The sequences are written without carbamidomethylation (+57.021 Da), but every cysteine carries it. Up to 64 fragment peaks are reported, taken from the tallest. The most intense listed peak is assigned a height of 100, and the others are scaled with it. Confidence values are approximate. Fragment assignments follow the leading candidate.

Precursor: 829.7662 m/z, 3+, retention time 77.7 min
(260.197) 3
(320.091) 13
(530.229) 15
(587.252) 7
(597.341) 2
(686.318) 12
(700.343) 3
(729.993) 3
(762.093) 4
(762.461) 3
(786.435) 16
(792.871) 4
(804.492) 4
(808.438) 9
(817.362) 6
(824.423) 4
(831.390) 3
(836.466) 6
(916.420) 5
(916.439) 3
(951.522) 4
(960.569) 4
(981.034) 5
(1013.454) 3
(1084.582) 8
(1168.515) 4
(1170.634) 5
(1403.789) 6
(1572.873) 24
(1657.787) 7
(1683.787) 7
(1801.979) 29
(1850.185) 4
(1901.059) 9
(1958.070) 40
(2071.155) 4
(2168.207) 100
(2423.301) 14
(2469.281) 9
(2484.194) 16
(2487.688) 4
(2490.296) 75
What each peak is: 260.197 (y_2 +IK), 804.492 (y_8), 960.569 (y_10 +GV), 1403.789 (y_14), 786.435 (y_16 2+ +PA), 1801.979 (y_18 +MV), 1901.059 (y_19 +V), 1958.070 (y_20 +G), 2071.155 (y_21 +L), 2168.207 (y_22 +P), 1170.634 (y_24 2+ +GD), 320.091 (b_3 +M[+15.9949]GD), 530.229 (b_5 +PL), 587.252 (b_6 +G), 686.318 (b_7 +V), 817.362 (b_8 +M), 916.420 (b_9 +V), 792.871 (b_16 2+), 1683.787 (b_17 +V), 808.438 (p-CH4SO 3+), 597.341 (internal PLGVMV)
Best match: M[+15.9949]GDPLGVMVPAKGEEGVSTLSGVIK (99%)
Modifications: oxidation on M1
Formula: C107H183N27O36S2
Theoretical neutral mass: 2486.2760 Da
Error: +0.3 ppm
Matched intensity: 59%
Cleavages seen: 13 of 24
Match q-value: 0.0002

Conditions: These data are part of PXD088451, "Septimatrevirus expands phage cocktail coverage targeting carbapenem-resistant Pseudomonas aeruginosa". Enzymatic digestion was performed using trypsin. Instrument used: timsTOF HT.